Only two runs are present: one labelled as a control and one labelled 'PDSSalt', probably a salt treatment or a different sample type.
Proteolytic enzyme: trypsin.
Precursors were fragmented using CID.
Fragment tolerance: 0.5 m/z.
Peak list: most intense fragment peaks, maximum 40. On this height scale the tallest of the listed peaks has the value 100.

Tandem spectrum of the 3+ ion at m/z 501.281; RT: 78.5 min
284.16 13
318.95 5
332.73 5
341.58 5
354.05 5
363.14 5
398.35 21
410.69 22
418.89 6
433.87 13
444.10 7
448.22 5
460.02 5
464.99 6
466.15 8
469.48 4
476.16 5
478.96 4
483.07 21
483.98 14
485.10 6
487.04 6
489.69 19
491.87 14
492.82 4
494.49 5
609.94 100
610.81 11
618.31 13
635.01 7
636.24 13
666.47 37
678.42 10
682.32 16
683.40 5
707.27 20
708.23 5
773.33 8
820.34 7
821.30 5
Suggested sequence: GLIPSTILAC[+57.0215]LESK
Confidence in the match: 99%
Modified residues: carbamidomethylation on C10
Chemical formula: C66H116N16O21S
Theoretical neutral mass: 1500.8222 Da
Cleavages seen: 7 of 13
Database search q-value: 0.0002
Order not fixed by the main ion series: G1-L2, P4-I7, L11-S13
Identified fragments: 476.16 = y4+, 636.24 = y5+, 707.27 = y6+, 820.34 = y7+, 410.69 = y7++, 609.94 = y11++, 666.47 = y12++, 284.16 = b3+, 682.32 = b7+, 398.35 = b8++, 433.87 = b9++, 678.42 = b13++, 618.31 = y5-H2O+, 332.73 = b7-H2O++, 683.40 = b7+ isotope, 708.23 = y6+ isotope